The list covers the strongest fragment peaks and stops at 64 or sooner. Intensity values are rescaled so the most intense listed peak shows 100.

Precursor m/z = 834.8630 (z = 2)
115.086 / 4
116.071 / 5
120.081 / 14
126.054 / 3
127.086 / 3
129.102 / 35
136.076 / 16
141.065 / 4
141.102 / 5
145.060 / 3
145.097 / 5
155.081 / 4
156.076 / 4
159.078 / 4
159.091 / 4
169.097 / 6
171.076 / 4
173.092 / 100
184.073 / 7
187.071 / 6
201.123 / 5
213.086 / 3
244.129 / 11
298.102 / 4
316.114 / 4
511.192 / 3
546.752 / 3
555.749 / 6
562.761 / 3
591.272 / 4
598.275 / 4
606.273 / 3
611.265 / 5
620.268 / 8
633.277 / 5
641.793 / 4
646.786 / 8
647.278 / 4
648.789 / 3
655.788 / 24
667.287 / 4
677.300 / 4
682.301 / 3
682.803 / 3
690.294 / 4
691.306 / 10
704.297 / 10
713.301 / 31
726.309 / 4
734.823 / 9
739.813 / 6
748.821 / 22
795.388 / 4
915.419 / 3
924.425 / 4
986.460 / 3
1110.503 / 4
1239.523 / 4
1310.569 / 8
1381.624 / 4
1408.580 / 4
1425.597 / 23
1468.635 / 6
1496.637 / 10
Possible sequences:
1. DGGGSHRKEGEEADAPG, probability 0.99
Calculated monoisotopic mass: 1667.7136 Da
Precursor mass error: -1.3 ppm
Matched intensity: 64%
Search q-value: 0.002
Source protein: CD99 antigen (CD99, P14209)
Location: 109-125
Order not shown by the fragments: D1-H6, G10-E11, P16-G17
Matched peaks:
- 141.10: int(AP-CO)
- 145.06: a2
- 155.08: y2-H2O
- 159.08: int(EG-CO)
- 169.10: int(AP)
- 173.09: y2
- 187.07: int(EG)
- 244.13: y3
- 298.10: int(EGE-H2O)
- 316.11: int(EGE)
- 511.19: b6
- 555.75: b11²⁺
- 611.27: b12-H2O²⁺
- 620.27: b12²⁺
- 646.79: b13-H2O²⁺
- 647.28: b13-NH3²⁺
- 655.79: b13²⁺
- 667.29: b7
- 704.30: b14-H2O²⁺
- 713.30: b14²⁺
- 739.81: b15-H2O²⁺
- 748.82: b15²⁺
- 795.39: b8
- 924.43: b9
- 1239.52: b12
- 1310.57: b13
- 1408.58: b14-NH3
- 1425.60: b14
- 1468.64: a15
- 1496.64: b15

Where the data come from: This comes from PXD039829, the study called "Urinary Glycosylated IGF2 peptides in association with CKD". This sample is of Homo sapiens origin. Conditions of this sample: material: urine; method: CE-MS/MS, Orbitrap Velos, positive mode, HCD. Was there a digestion step? No, the peptides were measured without protease treatment.